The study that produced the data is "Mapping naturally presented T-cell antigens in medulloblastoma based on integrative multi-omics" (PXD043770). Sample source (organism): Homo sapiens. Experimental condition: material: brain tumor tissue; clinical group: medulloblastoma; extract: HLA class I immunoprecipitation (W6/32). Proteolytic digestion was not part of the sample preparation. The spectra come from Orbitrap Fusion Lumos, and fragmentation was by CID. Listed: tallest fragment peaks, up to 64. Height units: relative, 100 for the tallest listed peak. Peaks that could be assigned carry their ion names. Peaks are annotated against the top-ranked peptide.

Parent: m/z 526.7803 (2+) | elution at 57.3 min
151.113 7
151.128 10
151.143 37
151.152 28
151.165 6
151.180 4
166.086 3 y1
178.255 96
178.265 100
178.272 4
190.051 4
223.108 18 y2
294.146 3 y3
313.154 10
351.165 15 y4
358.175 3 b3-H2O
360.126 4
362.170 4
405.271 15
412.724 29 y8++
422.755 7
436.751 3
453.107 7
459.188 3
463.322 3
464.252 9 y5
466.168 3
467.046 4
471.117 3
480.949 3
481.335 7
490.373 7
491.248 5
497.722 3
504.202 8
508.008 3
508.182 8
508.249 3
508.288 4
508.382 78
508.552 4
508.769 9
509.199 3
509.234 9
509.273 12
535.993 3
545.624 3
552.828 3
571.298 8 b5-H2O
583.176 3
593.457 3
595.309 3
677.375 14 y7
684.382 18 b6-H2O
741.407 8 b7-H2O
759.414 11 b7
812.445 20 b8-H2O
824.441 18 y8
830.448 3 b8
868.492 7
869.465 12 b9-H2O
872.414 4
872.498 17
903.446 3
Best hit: EVFGRIGAGF, 99%
Modified residues: none | Chemical formula: C49H73N13O13 | Calculated mass: 1051.5451 Da | Error: +0.9 ppm | Backbone bonds with an ion: 7 of 9 | Source protein: Monocarboxylate transporter 7 (SLC16A6, O15403) | Position in protein: 340-349 | Stretches of unproven order: E1-V2, G4-R5